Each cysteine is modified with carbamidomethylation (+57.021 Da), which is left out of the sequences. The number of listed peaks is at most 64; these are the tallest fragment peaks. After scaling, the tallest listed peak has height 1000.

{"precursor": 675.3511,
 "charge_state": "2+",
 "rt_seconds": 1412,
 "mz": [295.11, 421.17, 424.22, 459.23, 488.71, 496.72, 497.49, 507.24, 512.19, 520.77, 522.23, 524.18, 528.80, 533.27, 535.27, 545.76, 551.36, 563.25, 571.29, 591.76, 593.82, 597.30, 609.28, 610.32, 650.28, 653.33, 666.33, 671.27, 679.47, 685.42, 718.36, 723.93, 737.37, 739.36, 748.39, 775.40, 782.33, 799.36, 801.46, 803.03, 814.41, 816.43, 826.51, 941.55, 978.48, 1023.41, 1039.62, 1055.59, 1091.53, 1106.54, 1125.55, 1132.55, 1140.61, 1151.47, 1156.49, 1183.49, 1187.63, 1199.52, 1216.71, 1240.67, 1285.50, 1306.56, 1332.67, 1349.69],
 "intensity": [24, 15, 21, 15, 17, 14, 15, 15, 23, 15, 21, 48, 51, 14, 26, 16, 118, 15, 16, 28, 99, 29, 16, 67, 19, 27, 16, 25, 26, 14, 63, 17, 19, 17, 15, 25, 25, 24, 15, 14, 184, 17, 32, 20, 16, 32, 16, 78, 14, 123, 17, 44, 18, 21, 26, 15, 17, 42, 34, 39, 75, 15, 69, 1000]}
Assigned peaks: {"551.36": "y5", "826.51": "y7 +FK", "941.55": "y8 +D", "1055.59": "y9 +N", "593.82": "y10++ +M", "295.11": "b2 +YM", "524.18": "b4 +ND", "671.27": "b5 +F", "799.36": "b6 +K", "1106.54": "b9 +PPI", "782.33": "b6-NH3", "488.71": "b8-NH3++", "1349.69": "precursor"}
Peptide: YMNDFKPPIPK
Posterior probability: 99%
PTMs: none
Formula: C64H96N14O16S
Theoretical neutral mass: 1348.6849 Da
Share of listed intensity explained: 53%
Bond coverage: 7 of 10
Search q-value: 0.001
Residues whose order the peaks leave open: P7-I9, P10-K11

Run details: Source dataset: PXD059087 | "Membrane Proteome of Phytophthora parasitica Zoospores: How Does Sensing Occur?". The sample was sourced from Phytophthora nicotianae. The sample: material: zoospore cell body membrane fraction; time: zoospore stage; medium: V8 liquid medium, then 2% water agar for 7 days, zoospores released in water; extract: membrane-enriched (Mem-PER), SDS-PAGE gel band in-gel tryptic digest. Enzymatic digestion was performed using trypsin. Note that the instrument was timsTOF Pro.